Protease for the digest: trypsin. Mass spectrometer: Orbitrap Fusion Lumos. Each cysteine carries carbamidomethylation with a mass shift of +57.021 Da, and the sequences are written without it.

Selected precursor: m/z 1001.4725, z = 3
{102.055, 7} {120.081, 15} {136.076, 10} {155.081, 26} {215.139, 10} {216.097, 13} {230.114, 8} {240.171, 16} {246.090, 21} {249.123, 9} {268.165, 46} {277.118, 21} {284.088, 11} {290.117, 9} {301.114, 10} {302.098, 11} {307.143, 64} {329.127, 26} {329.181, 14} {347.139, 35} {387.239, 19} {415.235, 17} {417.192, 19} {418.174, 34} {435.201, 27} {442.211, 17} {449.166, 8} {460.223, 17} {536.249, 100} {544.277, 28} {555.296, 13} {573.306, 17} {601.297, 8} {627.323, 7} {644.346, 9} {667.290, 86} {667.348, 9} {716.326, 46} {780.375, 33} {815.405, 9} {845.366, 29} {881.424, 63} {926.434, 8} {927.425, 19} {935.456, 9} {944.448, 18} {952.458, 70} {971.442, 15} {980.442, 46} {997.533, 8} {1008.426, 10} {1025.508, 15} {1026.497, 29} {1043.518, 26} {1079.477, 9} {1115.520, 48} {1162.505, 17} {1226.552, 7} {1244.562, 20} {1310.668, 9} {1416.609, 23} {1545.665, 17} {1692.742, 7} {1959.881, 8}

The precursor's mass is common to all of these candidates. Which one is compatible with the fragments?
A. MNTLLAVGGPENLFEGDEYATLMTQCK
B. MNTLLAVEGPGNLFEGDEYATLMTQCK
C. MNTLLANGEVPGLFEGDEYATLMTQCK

Select C (MNTLLANGEVPGLFEGDEYATLMTQCK). Count of matched b and y ions: 18 for A, 18 for B and 22 for C.

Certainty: secure
Fragment assignments: immonium E at 102.06, immonium F at 120.08, immonium Y at 136.08, internal PG at 155.08, internal TL at 215.14, internal NT at 216.10, internal TQ at 230.11, b2 at 246.09, internal FE-CO at 249.12, internal PGL at 268.17, internal FE at 277.12, internal EGD-H2O at 284.09, y2-NH3 at 290.12, internal NGE at 301.11, internal EGD at 302.10, y2 at 307.14, b3-H2O at 329.13, internal NTL at 329.18, b3 at 347.14, internal PGLF at 415.24, y3-H2O at 417.19, y3-NH3 at 418.17, y3 at 435.20, b4-H2O at 442.21, internal FEGD at 449.17, b4 at 460.22, y4 at 536.25, internal PGLFE at 544.28, b5-H2O at 555.30, b5 at 573.31, internal PGLFEG at 601.30, b6-NH3 at 627.32, b6 at 644.35, y5 at 667.29, y6 at 780.38, b8 at 815.41, y7 at 881.42, b9-H2O at 926.43, b9-NH3 at 927.43, b9 at 944.45, y8 at 952.46, y17-H2O²⁺ at 971.44, y17²⁺ at 980.44, b10-H2O at 1025.51, b10-NH3 at 1026.50, b10 at 1043.52, y9 at 1115.52, y10-H2O at 1226.55, y10 at 1244.56, b13 at 1310.67, y12 at 1416.61, y13 at 1545.67, y17 at 1959.88